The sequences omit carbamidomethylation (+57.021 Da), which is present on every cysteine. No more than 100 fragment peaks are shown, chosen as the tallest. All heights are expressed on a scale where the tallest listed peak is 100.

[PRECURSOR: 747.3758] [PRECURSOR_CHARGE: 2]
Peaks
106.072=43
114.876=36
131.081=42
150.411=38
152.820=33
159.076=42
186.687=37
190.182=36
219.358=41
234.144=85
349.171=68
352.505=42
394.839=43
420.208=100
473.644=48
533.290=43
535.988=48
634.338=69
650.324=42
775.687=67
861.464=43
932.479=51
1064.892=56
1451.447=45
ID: SASGTGTANLTIAN[Deamidated]SK
Estimated confidence: 0.90
Runners-up: none close
Modifications: deamidation on N14
From protein: YceI-like domain-containing protein (SAMN05444388_101123, A0A1M5FVS6)
Position in protein: 51-66
Order not shown by the fragments: S1-A2, S3-A8, N9-L10, S15-K16
Interpreted peaks:
131.081 → a2
159.076 → b2
234.144 → y2
349.171 → y3
420.208 → y4
533.290 → y5
634.338 → y6
861.464 → y8

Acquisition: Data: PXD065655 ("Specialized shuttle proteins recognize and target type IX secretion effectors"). Sample organism: Flavobacterium johnsoniae. Conditions of this sample: strain: CJ1827 (streptomycin-resistant derivative of ATCC 17061); material: cell lysate; medium: Casitone Yeast Extract (CYE); extract: anti-GFP co-immunoprecipitation after DSSO cross-linking. The protein sample was treated with trypsin for digestion. The mass spectrometer used for acquisition was Q Exactive Plus. Note that fragments of known charge are reported as if singly charged.